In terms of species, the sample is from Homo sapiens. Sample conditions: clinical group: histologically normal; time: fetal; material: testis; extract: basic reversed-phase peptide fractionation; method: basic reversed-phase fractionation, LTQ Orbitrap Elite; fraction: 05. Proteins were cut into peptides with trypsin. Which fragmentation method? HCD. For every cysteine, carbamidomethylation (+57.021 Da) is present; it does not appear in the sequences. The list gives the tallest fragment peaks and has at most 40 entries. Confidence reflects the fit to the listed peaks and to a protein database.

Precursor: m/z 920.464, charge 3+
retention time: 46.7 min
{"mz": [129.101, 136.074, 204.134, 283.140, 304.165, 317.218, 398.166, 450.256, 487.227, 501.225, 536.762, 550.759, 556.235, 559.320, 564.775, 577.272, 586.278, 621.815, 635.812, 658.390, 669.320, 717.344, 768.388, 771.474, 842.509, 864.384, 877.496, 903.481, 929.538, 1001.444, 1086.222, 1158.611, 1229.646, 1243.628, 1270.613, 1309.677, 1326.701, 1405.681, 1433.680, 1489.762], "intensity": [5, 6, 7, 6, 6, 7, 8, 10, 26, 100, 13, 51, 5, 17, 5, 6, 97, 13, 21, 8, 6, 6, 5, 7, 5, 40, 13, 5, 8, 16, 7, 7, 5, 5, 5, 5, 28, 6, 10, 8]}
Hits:
1) [Carbamyl]-IRYESGDHVAVYPANDSALVNQLGK, firm, 99%
Mods: carbamylation on the N-terminus
Calculated mass: 2758.3675 Da
Cleavages seen: 15 of 24
Protein: NADPH--cytochrome P450 reductase (POR, P16435)
Position in protein: 312-336
Species: Homo sapiens
Stretches of unproven order: I1-D7, N15-D16, N21-Q22, G24-K25
Fragment annotation: 129.101 [a1]; 136.074 [imm. Y]; 204.134 [y2]; 283.140 [internal-PAN]; 317.218 [y3]; 398.166 [internal-PAND]; 501.225 [b8 2+]; 550.759 [b9 2+]; 556.235 [internal-PANDSA]; 559.320 [y5]; 577.272 [b10-H2O 2+]; 586.278 [b10 2+]; 635.812 [b11 2+]; 658.390 [y6]; 717.344 [b12 2+]; 771.474 [y7]; 842.509 [y8]; 864.384 [b7]; 929.538 [y9]; 1001.444 [b8]; 1158.611 [y11]; 1229.646 [y12]; 1270.613 [b11]; 1309.677 [y13-NH3]; 1326.701 [y13]; 1405.681 [a12]; 1433.680 [b12]; 1489.762 [y14]